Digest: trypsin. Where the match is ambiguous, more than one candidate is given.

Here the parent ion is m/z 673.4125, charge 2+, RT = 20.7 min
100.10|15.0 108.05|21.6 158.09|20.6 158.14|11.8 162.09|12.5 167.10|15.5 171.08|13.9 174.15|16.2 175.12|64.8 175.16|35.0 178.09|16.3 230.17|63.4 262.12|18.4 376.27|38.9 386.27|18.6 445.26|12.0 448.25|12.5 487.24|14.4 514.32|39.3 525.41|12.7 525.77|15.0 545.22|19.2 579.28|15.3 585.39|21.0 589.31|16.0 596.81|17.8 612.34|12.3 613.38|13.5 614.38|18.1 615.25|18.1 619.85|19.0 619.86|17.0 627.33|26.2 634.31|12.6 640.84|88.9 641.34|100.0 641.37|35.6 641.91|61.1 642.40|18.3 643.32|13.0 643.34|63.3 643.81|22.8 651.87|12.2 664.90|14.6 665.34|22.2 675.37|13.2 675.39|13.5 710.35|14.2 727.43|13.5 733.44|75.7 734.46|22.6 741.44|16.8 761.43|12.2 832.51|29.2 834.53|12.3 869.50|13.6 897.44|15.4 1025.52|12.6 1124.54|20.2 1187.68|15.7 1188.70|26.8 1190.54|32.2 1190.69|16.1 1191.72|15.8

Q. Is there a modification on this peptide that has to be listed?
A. Yes, the peptide bears a TMT 6/10/11-plex tag on the N-terminus and a TMT 6/10/11-plex tag on K9.

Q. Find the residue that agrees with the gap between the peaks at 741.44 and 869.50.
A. Difference 128.06, in line with glutamine (Q) (residue mass 128.06).

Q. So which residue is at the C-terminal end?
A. K, that is, lysine.

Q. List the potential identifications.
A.
1. (+229.16)-ANVVGAQTK(+229.16) - confident, 98%

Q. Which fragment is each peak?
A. y1 at 376.27, y5 at 733.44, y6 at 832.51, b3 at 514.32, b4 at 613.38, b6 at 741.44, b7 at 869.50, a4 at 585.39, precursor-NH3²⁺ at 664.90, whole tag at 230.17

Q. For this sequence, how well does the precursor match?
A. The calculated m/z comes out at 673.4138, for an error of -2.0 ppm.

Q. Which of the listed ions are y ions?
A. y1, y5 and y6.

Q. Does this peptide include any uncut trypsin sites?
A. The peptide contains none.

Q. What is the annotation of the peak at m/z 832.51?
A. At m/z 832.51 the ion is y6, which denotes the last 6 residues (VGAQTK), charge 1+.